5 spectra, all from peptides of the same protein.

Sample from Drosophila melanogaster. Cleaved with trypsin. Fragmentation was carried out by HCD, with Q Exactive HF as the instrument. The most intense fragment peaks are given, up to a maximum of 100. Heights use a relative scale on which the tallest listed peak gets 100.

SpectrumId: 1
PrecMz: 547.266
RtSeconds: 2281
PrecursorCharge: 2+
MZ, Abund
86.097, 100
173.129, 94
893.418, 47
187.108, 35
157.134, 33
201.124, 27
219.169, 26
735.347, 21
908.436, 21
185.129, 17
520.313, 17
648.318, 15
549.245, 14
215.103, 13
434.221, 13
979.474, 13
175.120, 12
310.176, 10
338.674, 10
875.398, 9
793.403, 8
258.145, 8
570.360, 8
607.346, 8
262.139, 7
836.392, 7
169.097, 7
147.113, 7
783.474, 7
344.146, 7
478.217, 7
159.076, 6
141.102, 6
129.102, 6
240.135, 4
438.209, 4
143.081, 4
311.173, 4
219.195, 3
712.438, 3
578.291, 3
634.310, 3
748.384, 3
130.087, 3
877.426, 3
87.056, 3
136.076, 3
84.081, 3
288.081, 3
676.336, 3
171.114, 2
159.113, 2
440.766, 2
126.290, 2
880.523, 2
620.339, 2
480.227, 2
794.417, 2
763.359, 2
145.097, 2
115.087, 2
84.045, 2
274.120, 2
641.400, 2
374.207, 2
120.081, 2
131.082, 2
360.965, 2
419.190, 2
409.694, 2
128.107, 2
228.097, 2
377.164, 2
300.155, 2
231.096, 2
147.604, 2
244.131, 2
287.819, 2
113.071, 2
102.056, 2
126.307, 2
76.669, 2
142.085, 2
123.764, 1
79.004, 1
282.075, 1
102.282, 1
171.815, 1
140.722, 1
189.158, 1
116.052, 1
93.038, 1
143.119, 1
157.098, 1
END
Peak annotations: 175.120 y1; 434.221 y3; 549.245 y4; 648.318 y5; 735.347 y6; 836.392 y7; 893.418 y8; 201.124 b2; 258.145 b3; 409.694 y7-H2O²⁺; 875.398 y8-H2O; 438.209 y8-H2O²⁺; 240.135 b3-H2O; 173.129 a2; 131.082 int(GT-CO); 143.119 int(LG-CO); 159.076 int(GT); 159.113 int(SV-CO); 169.097 int(SV-H2O); 171.114 int(LG); 187.108 int(SV); 215.103 int(VD); 86.097 imm. L/I
Leading candidate: SLGTSVDC[Carbamidomethyl]VR
Certainty: 99%

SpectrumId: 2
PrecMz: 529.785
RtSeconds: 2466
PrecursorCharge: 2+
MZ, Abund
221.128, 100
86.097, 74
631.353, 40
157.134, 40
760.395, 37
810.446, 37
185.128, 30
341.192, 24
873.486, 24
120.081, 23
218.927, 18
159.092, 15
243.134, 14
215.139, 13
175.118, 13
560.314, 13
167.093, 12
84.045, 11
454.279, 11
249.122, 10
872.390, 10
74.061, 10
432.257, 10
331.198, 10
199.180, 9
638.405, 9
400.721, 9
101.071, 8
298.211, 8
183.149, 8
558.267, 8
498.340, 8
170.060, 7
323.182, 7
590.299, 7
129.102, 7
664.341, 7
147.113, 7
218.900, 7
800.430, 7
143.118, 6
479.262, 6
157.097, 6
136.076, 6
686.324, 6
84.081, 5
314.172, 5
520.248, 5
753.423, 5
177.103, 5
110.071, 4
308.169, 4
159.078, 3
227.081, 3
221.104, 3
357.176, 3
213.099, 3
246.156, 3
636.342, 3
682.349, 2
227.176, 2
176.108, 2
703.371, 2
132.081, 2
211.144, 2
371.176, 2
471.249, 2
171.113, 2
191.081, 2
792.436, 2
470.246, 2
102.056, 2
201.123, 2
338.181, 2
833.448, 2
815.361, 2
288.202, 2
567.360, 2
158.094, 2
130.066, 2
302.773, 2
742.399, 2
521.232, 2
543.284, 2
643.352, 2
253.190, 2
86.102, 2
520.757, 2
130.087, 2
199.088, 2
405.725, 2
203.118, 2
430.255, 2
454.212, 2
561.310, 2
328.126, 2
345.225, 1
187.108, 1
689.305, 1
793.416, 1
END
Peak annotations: 147.113 y1; 341.192 y2; 454.279 y3; 567.360 y4; 638.405 y5; 753.423 y6; 810.446 y7; 405.725 y7²⁺; 479.262 y8²⁺; 249.122 b2; 129.102 y1-H2O; 130.087 y1-NH3; 323.182 y2-H2O; 792.436 y7-H2O; 793.416 y7-NH3; 74.061 a1; 221.128 a2; 298.211 int(AII); 357.176 int(GDAI); 84.081 imm. K-NH3; 86.097 imm. L/I; 110.071 imm. H; 120.081 imm. F
Leading candidate: TFGDAIIH[Carbamidomethyl]K
Certainty: 90%

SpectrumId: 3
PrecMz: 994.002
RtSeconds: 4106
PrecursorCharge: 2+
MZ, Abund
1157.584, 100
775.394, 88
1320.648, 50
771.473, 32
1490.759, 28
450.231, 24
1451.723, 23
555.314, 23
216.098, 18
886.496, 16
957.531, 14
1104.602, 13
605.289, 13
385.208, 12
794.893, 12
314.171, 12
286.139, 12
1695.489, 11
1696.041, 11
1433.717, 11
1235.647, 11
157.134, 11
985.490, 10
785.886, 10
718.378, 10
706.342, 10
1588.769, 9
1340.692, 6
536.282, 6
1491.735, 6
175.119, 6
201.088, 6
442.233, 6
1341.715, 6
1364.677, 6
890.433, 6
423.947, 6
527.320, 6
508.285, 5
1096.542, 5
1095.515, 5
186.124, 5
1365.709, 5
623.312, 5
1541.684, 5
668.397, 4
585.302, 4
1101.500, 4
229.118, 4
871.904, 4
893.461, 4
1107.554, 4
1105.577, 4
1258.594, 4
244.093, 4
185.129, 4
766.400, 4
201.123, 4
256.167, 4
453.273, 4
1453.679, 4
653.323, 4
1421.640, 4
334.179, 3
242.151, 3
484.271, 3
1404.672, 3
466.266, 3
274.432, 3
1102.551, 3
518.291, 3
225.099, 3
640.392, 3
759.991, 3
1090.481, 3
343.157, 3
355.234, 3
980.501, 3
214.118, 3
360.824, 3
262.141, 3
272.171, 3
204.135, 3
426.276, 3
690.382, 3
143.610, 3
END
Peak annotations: 175.119 y1; 771.473 y7; 886.496 y8; 957.531 y9; 1104.602 y10; 1235.647 y11; 1364.677 y12; 1451.723 y13; 1588.769 y14; 794.893 y14²⁺; 229.118 b2; 286.139 b3; 536.282 b5; 623.312 b6; 1101.500 b10; 1433.717 y13-H2O; 785.886 y14-H2O²⁺; 1453.679 b14-H2O; 201.123 a2; 508.285 a5; 985.490 prec-NH3²⁺; 244.093 int(AN[Deamidated]G); 256.167 int(GVV); 385.208 int(GVVE)
Leading candidate: DLGIHSEMFAN[Deamidated]GVVELVR
Certainty: 99%

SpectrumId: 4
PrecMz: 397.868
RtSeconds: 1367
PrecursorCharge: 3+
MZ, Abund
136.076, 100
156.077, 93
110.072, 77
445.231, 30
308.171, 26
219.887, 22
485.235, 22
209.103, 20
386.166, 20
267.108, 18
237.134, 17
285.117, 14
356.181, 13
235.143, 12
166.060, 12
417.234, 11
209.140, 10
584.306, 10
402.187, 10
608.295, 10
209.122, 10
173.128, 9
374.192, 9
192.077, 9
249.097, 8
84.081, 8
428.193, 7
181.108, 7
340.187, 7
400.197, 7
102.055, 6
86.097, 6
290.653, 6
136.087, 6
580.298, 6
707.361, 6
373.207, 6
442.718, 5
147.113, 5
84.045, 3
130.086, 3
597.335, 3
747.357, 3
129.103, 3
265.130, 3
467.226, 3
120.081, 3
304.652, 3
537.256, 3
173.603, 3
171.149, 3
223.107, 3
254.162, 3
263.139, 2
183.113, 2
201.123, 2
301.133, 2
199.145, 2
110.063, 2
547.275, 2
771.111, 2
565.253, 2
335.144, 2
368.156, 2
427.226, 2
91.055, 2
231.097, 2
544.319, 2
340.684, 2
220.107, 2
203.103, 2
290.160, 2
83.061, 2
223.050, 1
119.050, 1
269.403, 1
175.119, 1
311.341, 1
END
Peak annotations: 156.077 y1; 285.117 y2; 386.166 y3; 485.235 y4; 584.306 y5; 747.357 y6; 374.192 y6²⁺; 442.718 y7²⁺; 209.103 b2; 308.171 b3; 445.231 b4; 608.295 b5; 304.652 b5²⁺; 707.361 b6; 267.108 y2-H2O; 368.156 y3-H2O; 467.226 y4-H2O; 290.160 b3-H2O; 427.226 b4-H2O; 181.108 a2; 417.234 a4; 580.298 a5; 171.149 int(VV-CO); 173.128 int(VT-CO); 183.113 int(VT-H2O); 199.145 int(VV); 201.123 int(VT); 203.103 int(TE-CO); 209.140 int(HV-CO); 231.097 int(TE); 235.143 int(YV-CO); 237.134 int(HV); 263.139 int(YV); 400.197 int(VHY); 537.256 int(HVHY); 84.045 imm. E-H2O; 102.055 imm. E; 110.072 imm. H; 136.076 imm. Y
Leading candidate: AHVHYVVTEH
Certainty: 99%

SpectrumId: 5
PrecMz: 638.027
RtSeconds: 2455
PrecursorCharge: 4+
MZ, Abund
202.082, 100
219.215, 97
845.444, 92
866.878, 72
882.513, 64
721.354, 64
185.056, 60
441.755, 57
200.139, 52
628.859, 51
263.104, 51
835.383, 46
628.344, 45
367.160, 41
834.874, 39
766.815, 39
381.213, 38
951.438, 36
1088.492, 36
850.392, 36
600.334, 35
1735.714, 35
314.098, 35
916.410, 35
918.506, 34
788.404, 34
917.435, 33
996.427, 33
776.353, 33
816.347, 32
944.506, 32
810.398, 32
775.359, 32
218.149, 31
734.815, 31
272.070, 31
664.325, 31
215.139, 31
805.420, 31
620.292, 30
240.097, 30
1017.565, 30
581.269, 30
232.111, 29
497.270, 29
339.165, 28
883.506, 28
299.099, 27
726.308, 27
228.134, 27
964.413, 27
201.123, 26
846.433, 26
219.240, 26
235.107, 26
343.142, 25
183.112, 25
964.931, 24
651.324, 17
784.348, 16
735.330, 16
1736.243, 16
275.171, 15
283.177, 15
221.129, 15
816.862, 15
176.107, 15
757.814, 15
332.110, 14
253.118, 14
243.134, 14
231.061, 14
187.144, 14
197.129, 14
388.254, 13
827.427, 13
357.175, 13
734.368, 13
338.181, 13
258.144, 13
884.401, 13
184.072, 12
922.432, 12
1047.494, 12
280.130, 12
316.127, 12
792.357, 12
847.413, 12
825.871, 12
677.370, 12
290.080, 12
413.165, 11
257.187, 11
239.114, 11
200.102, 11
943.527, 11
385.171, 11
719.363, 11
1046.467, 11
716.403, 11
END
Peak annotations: 218.149 y2; 381.213 y3; 664.325 y6; 721.354 y7; 850.392 y8; 951.438 y9; 1088.492 y10; 766.815 y13²⁺; 816.347 y14²⁺; 866.878 y15²⁺; 916.410 y16²⁺; 996.427 y17²⁺; 202.082 b2; 316.127 b3; 200.139 y2-H2O; 201.123 y2-NH3; 734.815 y13-CH4SO²⁺; 757.814 y13-H2O²⁺; 784.348 y14-CH4SO²⁺; 834.874 y15-CH4SO²⁺; 184.072 b2-H2O; 185.056 b2-NH3; 299.099 b3-NH3; 339.165 int(NLE-H2O); 357.175 int(NLE); 385.171 int(TEGP); 835.383 y15-CH4SO²⁺+i
Leading candidate: SNNLEC[Carbamidomethyl]VTVC[Carbamidomethyl]HM[Oxidation]HTEGPGEYAK
Certainty: 99%

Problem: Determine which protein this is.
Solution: GM14349p (anon-WO0153538.36, Q9VAC1).

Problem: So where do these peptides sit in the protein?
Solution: SNNLECVTVCHMHTEGPGEYAK (86-107), SLGTSVDCVR (172-181), TFGDAIIHK (201-209), DLGIHSEMFANGVVELVR (272-289), AHVHYVVTEH (424-433).

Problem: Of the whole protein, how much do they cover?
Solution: 14% coverage, from 69 of 477 residues.